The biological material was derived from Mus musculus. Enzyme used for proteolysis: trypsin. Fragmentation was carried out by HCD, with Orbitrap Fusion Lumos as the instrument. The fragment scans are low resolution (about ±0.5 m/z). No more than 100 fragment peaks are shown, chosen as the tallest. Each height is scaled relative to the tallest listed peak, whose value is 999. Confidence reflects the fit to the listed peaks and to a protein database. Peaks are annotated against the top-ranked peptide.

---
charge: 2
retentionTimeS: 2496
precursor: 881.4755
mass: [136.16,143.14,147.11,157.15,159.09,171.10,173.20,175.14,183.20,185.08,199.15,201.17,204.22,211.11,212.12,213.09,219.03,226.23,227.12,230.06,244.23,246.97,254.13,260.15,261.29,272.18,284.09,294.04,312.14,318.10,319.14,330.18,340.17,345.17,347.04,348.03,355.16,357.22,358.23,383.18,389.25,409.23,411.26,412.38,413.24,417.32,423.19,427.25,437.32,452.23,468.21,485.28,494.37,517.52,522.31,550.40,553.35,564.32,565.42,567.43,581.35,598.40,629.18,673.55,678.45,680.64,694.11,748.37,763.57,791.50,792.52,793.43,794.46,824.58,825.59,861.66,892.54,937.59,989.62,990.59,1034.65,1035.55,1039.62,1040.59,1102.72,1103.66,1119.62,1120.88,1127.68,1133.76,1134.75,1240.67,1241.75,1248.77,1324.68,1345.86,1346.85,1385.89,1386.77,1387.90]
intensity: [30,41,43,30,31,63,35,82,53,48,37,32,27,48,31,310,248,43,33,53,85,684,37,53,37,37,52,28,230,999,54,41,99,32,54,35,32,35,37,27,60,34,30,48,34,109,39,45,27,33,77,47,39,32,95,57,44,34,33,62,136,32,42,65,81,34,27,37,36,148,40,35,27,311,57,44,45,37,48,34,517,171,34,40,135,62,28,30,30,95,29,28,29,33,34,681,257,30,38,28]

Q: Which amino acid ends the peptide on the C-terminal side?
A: K, lysine.

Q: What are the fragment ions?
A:
318.10 b3
246.97 b2
1345.86 y12
1034.65 y9
824.58 y7
1346.85 y12 isotope
219.03 a2
581.35 y5-17
417.32 b4
1133.76 y10
244.23 y2
567.43 y10^2+
389.25 a4
485.28 y4
147.11 y1
226.23 y2-18
937.59 y8
357.22 y3
1248.77 y11
598.40 y5
1134.75 y10 isotope

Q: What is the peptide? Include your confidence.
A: DMAVPDVPLPELQLPK (0.99)

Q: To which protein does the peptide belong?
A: Periaxin (Prx, O55103), residues 686 to 701.

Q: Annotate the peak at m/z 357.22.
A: m/z 357.22 is due to y3, that is, the last 3 residues (LPK), charge 1+.

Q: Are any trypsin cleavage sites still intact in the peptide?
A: No.